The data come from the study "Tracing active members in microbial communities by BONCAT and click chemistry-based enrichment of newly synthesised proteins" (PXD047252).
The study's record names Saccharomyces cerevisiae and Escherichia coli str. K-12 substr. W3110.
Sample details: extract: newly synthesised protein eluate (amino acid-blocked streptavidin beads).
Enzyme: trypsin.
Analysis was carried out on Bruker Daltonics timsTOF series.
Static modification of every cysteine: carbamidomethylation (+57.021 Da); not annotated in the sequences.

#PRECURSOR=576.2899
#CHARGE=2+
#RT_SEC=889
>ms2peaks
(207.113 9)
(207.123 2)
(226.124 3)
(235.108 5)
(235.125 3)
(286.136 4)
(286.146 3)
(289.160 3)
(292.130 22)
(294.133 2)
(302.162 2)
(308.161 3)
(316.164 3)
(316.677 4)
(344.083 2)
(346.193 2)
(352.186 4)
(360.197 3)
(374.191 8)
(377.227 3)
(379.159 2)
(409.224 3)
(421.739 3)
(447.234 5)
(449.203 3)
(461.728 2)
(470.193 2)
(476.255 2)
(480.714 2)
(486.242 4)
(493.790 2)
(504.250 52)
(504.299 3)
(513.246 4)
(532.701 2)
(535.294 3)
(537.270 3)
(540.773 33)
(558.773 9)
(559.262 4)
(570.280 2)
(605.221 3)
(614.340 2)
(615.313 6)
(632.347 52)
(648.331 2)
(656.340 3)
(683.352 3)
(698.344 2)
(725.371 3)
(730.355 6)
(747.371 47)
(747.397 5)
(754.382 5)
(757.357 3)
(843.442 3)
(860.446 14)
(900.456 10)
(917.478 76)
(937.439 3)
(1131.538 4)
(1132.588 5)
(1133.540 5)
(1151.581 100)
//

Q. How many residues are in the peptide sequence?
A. Residues: 11.

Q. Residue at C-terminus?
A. R = arginine.

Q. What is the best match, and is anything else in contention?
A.
* AYGLDKGTGNR, probability 0.99

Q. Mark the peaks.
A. y2+ (289.160); y4+ (447.234); y5+ (504.250); y6+ (632.347); y6++ (316.677); y7+ (747.371); y7++ (374.191); y8+ (860.446); y9+ (917.478); y10++ (540.773); b2+ (235.108); b3+ (292.130); b6+ (648.331); y5-H2O+ (486.242); y6-H2O+ (614.340); y6-NH3+ (615.313); y6-NH3++ (308.161); y7-NH3+ (730.355); y8-NH3+ (843.442); y9-NH3+ (900.456); b6-NH3++ (316.164); a2+ (207.113); precursor+ (1151.581); int. YGLD (449.203)

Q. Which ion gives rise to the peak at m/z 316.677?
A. Ion y6++ is the peak at m/z 316.677: the last 6 residues (KGTGNR), charge 2+.

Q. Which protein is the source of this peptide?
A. Chaperone protein DnaK (dnaK, P0A6Z0, Escherichia coli), residues 178 to 188.